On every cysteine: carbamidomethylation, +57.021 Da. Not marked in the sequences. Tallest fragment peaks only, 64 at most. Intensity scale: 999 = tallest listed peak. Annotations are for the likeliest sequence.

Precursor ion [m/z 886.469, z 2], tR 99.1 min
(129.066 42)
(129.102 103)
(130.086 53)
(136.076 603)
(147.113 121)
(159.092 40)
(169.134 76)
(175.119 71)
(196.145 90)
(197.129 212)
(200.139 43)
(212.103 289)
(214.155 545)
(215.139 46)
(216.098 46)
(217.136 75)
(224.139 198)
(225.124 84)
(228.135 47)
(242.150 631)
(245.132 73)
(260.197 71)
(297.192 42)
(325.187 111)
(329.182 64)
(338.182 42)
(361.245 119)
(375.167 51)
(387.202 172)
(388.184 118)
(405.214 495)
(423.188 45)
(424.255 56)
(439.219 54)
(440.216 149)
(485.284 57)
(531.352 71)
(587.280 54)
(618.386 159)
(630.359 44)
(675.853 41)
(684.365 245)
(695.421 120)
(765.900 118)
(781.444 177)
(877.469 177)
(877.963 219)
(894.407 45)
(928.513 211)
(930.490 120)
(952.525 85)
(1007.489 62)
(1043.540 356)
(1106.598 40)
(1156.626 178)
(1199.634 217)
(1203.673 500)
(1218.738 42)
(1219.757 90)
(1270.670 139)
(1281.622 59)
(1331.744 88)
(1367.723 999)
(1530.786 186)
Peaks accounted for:
ion	m/z
y1 +K	147.11
y2 +L	260.20
y3 +T	361.25
y5 +GI	531.35
y6 +S	618.39
y7 +Y	781.44
y8 +F	928.51
y9 +D	1043.54
y10 +I	1156.63
y11 +N	1270.67
y12 +P	1367.72
y12^2	684.37
y13 +Y	1530.79
y13^2	765.90
b2 +QL	242.15
b3 +Y	405.21
y1-18	129.10
y1-17	130.09
y12-17^2	675.85
b2-18	224.14
b2-17	225.12
b3-18	387.20
b3-17	388.18
a2	214.16
precursor-18^2	877.47
precursor-17^2	877.96
int. IT-18	197.13
int. NI-28	200.14
int. PN	212.10
int. IT	215.14
int. NI	228.14
int. PNI	325.19
int. YPN	375.17
int. PNID	440.22
int. PNIDF	587.28
immonium Y	136.08
Peptide matches:
1. QLYPNIDFYSGITLK (prob. 99%)
Modifications: none
Calculated mass: 1770.9192 Da
Matched intensity: 76%
Bonds covered: 12 of 14
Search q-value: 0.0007
Neutral mass: 1770.923 Da
Residues the ladder does not order: Q1-L2, G11-I12

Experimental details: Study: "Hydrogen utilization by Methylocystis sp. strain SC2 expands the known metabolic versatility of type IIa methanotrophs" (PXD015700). Sampled organism(s): Methylocystis hydrogenophila. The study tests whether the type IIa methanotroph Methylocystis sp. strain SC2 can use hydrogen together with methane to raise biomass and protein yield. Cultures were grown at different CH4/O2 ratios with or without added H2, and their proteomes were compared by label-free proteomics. Sample details: strain: SC2; material: cells. Protease for the digest: trypsin. The data come from Q Exactive.